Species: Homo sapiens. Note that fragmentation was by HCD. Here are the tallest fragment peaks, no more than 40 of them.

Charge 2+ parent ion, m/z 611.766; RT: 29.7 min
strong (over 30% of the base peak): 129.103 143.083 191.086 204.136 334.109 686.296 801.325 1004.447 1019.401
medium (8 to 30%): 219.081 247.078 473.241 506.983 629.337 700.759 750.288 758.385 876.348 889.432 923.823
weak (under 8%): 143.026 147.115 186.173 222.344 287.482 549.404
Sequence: SMDMERPGDGK
Conf.: secure
Formula: C47H79N15O19S2 | Bonds covered: 7 of 10
Explained peaks: 204.136 -> y2, 1019.401 -> b9, 191.086 -> a2, 1004.447 -> y9, 334.109 -> b3, 129.103 -> y1-H2O, 889.432 -> y8, 629.337 -> y6, 219.081 -> b2, 473.241 -> y5, 758.385 -> y7, 750.288 -> b6, 247.078 -> int(MD), 147.115 -> y1